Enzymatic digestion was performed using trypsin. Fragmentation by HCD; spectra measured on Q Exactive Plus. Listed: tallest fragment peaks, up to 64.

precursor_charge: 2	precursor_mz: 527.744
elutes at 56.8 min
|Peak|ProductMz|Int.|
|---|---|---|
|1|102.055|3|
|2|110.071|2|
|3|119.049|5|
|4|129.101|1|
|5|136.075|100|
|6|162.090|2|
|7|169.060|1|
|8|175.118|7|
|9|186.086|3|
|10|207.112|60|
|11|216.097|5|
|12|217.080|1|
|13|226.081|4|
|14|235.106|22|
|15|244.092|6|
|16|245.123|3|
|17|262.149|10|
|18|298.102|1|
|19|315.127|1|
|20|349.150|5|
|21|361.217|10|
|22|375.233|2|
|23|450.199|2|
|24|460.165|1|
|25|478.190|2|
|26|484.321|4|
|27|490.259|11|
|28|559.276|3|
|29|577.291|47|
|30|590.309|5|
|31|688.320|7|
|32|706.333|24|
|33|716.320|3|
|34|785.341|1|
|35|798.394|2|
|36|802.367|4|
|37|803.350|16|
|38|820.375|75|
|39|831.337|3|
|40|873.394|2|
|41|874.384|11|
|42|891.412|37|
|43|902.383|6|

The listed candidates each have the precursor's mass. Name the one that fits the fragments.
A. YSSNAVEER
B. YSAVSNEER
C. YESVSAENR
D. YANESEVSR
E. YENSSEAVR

D. Counting the matched b and y ions gives 2 for A, 2 for B, 3 for C, 11 for D and 2 for E.

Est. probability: 99%
Explained peaks:
175.118 → y1
262.149 → y2
361.217 → y3
490.259 → y4
577.291 → y5
706.333 → y6
820.375 → y7
891.412 → y8
235.106 → b2
349.150 → b3
478.190 → b4
245.123 → y2-NH3
559.276 → y5-H2O
688.320 → y6-H2O
802.367 → y7-H2O
803.350 → y7-NH3
873.394 → y8-H2O
874.384 → y8-NH3
207.112 → a2
450.199 → a4
186.086 → int. AN
216.097 → int. NE-CO
217.080 → int. ES
226.081 → int. NE-H2O
244.092 → int. NE
315.127 → int. ANE
460.165 → int. NESE
102.055 → immonium E
136.075 → immonium Y